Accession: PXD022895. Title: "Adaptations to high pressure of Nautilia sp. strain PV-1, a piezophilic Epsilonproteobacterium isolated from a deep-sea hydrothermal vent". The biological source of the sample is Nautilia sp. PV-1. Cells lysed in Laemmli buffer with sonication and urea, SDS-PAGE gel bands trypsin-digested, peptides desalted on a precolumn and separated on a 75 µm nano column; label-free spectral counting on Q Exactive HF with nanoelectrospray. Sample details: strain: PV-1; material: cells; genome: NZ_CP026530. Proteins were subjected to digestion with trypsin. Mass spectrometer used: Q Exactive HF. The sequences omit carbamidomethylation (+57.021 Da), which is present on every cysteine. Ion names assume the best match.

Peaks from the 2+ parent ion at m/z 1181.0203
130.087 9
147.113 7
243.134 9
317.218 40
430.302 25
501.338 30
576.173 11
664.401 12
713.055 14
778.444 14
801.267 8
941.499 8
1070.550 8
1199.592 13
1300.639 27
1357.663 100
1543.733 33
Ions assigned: y1-NH3 130.087; y1 147.113; b2 243.134; y3 317.218; y4 430.302; y5 501.338; y6 664.401; y7 778.444; b7-NH3 801.267; y8 941.499; y9 1070.550; y10 1199.592; y11 1300.639; y12 1357.663; y13 1543.733
Suggested sequence: IEGNCDEWGTEEYNYALGLK
Confidence in the match: very high
Modifications: only the fixed ones; Molecular formula: C103H149N25O37S; Theoretical neutral mass: 2360.0267 Da; Intensity explained: 93%; Cleavages seen: 13 of 19; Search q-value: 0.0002; Protein: Peptidoglycan-associated lipoprotein (pal, B9L7Z3); Location: 125-144; Order taken from the database: I1-E2, G3-E7, G18-L19